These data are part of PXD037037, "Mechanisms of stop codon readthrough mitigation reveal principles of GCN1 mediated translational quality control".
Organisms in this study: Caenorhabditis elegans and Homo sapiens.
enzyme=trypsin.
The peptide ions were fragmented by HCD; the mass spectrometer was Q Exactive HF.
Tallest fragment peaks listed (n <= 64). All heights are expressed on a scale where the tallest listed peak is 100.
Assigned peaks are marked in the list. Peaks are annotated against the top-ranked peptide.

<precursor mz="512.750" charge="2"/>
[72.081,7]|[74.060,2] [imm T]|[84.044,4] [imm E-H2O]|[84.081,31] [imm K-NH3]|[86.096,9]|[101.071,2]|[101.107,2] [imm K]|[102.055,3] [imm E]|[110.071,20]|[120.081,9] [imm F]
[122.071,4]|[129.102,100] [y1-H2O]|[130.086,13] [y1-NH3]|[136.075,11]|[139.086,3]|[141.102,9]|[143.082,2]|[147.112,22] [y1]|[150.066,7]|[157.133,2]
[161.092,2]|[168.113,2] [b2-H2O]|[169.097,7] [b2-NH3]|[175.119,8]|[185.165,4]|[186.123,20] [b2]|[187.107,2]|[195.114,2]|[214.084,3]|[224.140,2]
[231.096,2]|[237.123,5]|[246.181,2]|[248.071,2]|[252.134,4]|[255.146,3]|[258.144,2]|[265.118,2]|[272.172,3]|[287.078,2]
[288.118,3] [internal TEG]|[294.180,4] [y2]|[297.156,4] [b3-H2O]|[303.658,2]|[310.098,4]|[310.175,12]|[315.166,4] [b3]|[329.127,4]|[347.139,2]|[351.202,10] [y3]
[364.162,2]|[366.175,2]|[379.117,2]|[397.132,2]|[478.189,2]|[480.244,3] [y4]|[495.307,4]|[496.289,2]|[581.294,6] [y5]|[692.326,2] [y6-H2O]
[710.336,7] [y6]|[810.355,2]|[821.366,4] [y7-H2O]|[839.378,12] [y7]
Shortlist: {"GKEETEGFK": "99%"}
PTMs: none; Intensity explained: 62%; Cleavages seen: 7 of 8; Source protein: Parafibromin (CDC73, Q6P1J9); Organism: Homo sapiens; Observed mass: 1023.485 Da; Order not shown by the fragments: G1-K2